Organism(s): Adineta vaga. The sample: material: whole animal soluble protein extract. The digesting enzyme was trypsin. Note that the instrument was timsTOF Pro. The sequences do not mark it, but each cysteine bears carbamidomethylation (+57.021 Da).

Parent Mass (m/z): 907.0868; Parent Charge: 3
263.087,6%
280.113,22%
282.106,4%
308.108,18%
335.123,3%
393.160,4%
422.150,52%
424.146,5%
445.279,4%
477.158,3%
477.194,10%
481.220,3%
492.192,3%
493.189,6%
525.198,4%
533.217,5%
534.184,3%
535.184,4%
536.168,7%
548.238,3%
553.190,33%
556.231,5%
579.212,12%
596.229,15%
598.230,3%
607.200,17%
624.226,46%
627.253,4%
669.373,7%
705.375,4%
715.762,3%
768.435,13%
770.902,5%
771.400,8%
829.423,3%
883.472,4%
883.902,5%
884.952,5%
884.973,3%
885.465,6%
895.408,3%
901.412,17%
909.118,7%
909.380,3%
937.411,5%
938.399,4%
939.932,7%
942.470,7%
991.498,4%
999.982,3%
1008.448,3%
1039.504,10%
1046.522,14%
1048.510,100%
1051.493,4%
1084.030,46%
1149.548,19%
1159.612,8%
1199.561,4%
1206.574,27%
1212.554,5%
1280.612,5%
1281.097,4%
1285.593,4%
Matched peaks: none made
Best hit: no confident match
Measured neutral mass: 2718.239 Da